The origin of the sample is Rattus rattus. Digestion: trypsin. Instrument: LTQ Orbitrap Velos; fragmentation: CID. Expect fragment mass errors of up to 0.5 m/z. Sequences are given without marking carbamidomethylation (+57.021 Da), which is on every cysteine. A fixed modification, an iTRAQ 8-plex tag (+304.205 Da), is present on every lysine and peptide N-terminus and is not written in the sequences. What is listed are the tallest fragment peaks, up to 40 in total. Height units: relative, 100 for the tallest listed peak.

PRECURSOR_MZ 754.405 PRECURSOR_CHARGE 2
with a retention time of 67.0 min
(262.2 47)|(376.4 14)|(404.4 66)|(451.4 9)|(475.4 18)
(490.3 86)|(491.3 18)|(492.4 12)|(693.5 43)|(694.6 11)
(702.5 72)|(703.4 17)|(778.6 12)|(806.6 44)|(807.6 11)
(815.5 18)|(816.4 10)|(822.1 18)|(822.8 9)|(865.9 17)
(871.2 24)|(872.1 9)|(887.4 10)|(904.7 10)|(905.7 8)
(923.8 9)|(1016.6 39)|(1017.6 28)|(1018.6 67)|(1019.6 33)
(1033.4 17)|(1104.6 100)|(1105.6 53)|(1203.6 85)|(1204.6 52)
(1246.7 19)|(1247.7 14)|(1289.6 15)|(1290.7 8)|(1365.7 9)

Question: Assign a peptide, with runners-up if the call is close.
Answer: {"VAW(diox)IPDVESR": "fairly high"}

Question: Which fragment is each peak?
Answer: 262.2 (y2) | 490.3 (y4) | 702.5 (y6) | 815.5 (y7) | 1033.4 (y8) | 1104.6 (y9) | 404.4 (b1) | 475.4 (b2) | 693.5 (b3) | 806.6 (b4) | 1018.6 (b6) | 1246.7 (b8) | 1016.6 (y8-NH3) | 376.4 (a1) | 778.6 (a4) | 491.3 (y4 13C) | 694.6 (b3 13C) | 703.4 (y6 13C) | 807.6 (b4 13C) | 816.4 (y7 13C) | 1017.6 (y8-NH3 13C) | 1019.6 (b6 13C) | 1105.6 (y9 13C) | 1247.7 (b8 13C)

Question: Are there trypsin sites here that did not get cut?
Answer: No missed cleavages.

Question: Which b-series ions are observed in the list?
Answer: b1, b2, b3, b4, b6 and b8.

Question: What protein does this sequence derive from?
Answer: Secretogranin-2 (Scg2, P10362, Rattus norvegicus), residues 483 to 492.